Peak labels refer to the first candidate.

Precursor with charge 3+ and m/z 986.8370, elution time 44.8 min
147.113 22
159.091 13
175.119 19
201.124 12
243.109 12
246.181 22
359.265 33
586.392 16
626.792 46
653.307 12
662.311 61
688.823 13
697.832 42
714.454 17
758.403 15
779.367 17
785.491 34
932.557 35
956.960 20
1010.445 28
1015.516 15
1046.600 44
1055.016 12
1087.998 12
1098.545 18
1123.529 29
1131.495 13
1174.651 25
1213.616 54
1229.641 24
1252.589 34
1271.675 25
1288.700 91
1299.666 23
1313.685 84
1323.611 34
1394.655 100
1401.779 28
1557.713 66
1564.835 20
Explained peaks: 147.113 y1 +K, 246.181 y2 +V, 359.265 y3 +L, 586.392 y5 +QV, 714.454 y6 +Q, 785.491 y7 +A, 932.557 y8 +F, 1046.600 y9 +N, 1174.651 y10 +Q, 1288.700 y11 +N, 1401.779 y12 +I, 1564.835 y13 +Y, 1010.445 b10, 1123.529 b11 +L, 1252.589 b12 +E, 626.792 b12²⁺, 1323.611 b13 +A, 662.311 b13²⁺, 1394.655 b14 +A, 697.832 b14²⁺, 1557.713 b15 +Y, 779.367 b15²⁺, 956.960 b18²⁺ +INQ, 1271.675 y11-NH3, 1299.666 y24-NH3²⁺, 653.307 b13-H2O²⁺, 688.823 b14-H2O²⁺, 201.124 internal SL, 243.109 internal NQ
Hits:
#1 DDINSAHSLGLEAAYINQNFAQQVLVK 0.99
Molecular formula: C130H204N36O43
Precursor mass error: +0.3 ppm
Share of listed intensity explained: 77%
Backbone bonds with an ion: 16 of 26
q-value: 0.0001
Observed mass: 2957.489 Da
Residues whose order the peaks leave open: D1-G10, Q23-V24

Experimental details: This one is from Arabidopsis thaliana. Sample conditions: strain: PSB-D; material: cell suspension culture. The digesting enzyme was trypsin. The spectra were recorded on Q Exactive.